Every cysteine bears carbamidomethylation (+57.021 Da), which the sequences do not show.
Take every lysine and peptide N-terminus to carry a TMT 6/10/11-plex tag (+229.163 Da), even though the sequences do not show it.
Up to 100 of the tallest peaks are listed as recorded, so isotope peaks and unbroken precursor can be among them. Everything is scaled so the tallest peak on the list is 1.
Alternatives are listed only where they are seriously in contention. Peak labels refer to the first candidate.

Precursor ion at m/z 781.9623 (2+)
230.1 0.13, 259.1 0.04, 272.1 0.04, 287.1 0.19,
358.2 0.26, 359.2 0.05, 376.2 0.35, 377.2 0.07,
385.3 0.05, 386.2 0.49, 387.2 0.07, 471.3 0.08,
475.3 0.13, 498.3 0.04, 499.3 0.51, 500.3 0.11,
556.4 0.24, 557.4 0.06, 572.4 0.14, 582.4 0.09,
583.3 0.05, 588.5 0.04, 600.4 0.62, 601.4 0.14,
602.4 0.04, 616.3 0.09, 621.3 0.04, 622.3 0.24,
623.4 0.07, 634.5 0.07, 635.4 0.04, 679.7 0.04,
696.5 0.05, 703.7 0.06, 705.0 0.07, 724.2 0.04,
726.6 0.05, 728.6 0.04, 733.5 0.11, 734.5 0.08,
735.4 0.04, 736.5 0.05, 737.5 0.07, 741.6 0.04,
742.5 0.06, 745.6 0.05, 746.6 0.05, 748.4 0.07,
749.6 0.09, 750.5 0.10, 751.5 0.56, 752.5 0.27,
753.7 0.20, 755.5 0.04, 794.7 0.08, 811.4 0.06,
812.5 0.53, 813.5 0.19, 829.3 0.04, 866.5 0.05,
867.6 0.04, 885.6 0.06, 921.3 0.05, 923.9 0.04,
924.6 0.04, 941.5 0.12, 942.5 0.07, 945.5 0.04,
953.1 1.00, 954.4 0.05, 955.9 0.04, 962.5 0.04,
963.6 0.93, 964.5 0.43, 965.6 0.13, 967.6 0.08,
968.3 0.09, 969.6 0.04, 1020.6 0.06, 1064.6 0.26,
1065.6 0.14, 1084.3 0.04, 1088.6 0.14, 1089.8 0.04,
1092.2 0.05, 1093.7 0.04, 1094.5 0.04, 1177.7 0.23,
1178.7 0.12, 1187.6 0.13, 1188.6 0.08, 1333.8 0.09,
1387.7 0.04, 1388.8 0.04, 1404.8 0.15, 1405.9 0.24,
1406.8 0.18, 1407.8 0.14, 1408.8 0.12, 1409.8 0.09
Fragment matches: 376.2 (y_1+), 475.3 (y_2+), 622.3 (y_3+), 751.5 (y_4+), 866.5 (y_5+), 963.6 (y_6+), 1064.6 (y_7+), 1177.7 (y_8+), 287.1 (b_1+), 386.2 (b_2+), 499.3 (b_3+), 600.4 (b_4+), 812.5 (b_6+), 941.5 (b_7+), 1088.6 (b_8+), 1187.6 (b_9+), 733.5 (y_4-H2O+), 945.5 (y_6-H2O+), 582.4 (b_4-H2O+), 471.3 (a_3+), 572.4 (a_4+), 358.2 (a_2+ or y_1-H2O+), 377.2 (y_1+ isotope), 387.2 (b_2+ isotope), 500.3 (b_3+ isotope), 583.3 (b_4-H2O+ isotope), 601.4 (b_4+ isotope), 623.4 (y_3+ isotope), 752.5 (y_4+ isotope), 813.5 (b_6+ isotope), 942.5 (b_7+ isotope), 964.5 (y_6+ isotope), 1065.6 (y_7+ isotope), 1089.8 (b_8+ isotope), 1178.7 (y_8+ isotope), 1188.6 (b_9+ isotope)
Top hit: GVLTPDEFVK, 0.99
Mods: only the fixed ones
Molecular formula: C67[13C]8H121N13[15N]2O20
Explained intensity: 60%
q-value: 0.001

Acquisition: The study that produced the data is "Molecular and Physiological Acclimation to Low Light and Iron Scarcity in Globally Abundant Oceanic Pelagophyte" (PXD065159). Organism of origin: Pelagomonas calceolata. Conditions of this sample: strain: CCMP1756; material: cells; medium: Aquil synthetic seawater; mixed conditions: iron replete, deplete and resupply at high and low light, day and night, plus pooled reference; fraction: 10. Cleaved with trypsin. Spectra from LTQ Orbitrap Velos, fragmentation method CID. Fragments were measured at unit resolution, so match them within 0.5 m/z.